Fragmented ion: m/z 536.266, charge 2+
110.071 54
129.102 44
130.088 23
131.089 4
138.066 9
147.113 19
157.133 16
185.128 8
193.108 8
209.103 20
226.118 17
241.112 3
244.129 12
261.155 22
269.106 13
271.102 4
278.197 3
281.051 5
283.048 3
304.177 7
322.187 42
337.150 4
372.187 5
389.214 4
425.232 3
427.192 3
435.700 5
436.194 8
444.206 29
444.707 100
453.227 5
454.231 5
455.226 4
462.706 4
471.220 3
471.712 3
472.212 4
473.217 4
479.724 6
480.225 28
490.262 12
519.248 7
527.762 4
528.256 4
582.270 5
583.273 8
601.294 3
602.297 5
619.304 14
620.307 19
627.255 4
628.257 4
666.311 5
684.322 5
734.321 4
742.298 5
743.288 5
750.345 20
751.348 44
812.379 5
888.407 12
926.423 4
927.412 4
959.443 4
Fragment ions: immonium H = 110.071, y(1)-H2O = 129.102, y(1)-NH3 = 130.088, y(1)-NH3 M+1 = 131.089, y(1) = 147.113, a(2) = 157.133, b(2) = 185.128, int. AH = 209.103, int. HM-CO = 241.112, y(2)-NH3 = 244.129, y(2) = 261.155, int. HM = 269.106, b(3)-H2O = 304.177, b(3) = 322.187, y(3)-NH3 = 372.187, y(3) = 389.214, a(4) = 425.232, y(7)^2 = 444.206, b(4) = 453.227, y(8)^2 = 479.724, y(4) = 490.262, b(5) = 582.270, y(5)-H2O = 601.294, y(5) = 619.304, y(6) = 750.345
Match: LAHMETQNK
Chance of being right: 99%
Share of listed intensity explained: 51%; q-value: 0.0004; Measured neutral mass: 1070.517 Da; Residues whose order the peaks leave open: none

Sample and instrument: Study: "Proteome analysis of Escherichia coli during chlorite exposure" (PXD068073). The material is from Escherichia coli. Digestion protease: trypsin. MS used: Orbitrap Astral.